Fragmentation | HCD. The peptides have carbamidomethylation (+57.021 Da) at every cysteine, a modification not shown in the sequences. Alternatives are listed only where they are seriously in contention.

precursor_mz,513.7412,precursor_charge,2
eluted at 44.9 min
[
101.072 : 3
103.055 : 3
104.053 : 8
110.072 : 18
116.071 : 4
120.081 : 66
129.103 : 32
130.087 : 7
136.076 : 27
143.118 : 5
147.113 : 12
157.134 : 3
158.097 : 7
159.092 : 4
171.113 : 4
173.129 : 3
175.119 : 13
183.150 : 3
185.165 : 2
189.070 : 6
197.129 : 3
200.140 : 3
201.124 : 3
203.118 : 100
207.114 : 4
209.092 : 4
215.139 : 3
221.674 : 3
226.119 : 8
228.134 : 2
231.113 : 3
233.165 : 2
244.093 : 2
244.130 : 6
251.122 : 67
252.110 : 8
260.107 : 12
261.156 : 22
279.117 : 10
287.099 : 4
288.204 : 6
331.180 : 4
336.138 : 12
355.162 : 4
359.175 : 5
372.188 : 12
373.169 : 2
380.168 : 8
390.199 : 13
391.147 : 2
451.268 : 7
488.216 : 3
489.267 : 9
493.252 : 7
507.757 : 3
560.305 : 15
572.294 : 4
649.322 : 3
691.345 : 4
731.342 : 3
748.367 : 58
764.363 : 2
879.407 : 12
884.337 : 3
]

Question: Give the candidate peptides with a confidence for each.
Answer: FMGMAVENK, probability 99%

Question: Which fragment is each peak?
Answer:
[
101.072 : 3 none
103.055 : 3 none
104.053 : 8 imm. M
110.072 : 18 none
116.071 : 4 none
120.081 : 66 imm. F
129.103 : 32 y(1)-H2O
130.087 : 7 y(1)-NH3
136.076 : 27 none
143.118 : 5 int. AV-CO
147.113 : 12 y(1)
157.134 : 3 none
158.097 : 7 none
159.092 : 4 none
171.113 : 4 int. AV
173.129 : 3 none
175.119 : 13 none
183.150 : 3 none
185.165 : 2 none
189.070 : 6 int. MG
197.129 : 3 none
200.140 : 3 none
201.124 : 3 none
203.118 : 100 none
207.114 : 4 none
209.092 : 4 none
215.139 : 3 none
221.674 : 3 none
226.119 : 8 none
228.134 : 2 none
231.113 : 3 none
233.165 : 2 none
244.093 : 2 int. EN
244.130 : 6 y(2)-NH3
251.122 : 67 a(2)
252.110 : 8 none
260.107 : 12 int. GMA
261.156 : 22 y(2)
279.117 : 10 b(2)
287.099 : 4 none
288.204 : 6 none
331.180 : 4 none
336.138 : 12 b(3)
355.162 : 4 none
359.175 : 5 int. GMAV
372.188 : 12 y(3)-H2O
373.169 : 2 y(3)-NH3
380.168 : 8 none
390.199 : 13 y(3)
391.147 : 2 int. MGMA
451.268 : 7 none
488.216 : 3 none
489.267 : 9 y(4)
493.252 : 7 none
507.757 : 3 none
560.305 : 15 y(5)
572.294 : 4 none
649.322 : 3 none
691.345 : 4 y(6)
731.342 : 3 y(7)-NH3
748.367 : 58 y(7)
764.363 : 2 none
879.407 : 12 y(8)
884.337 : 3 none
]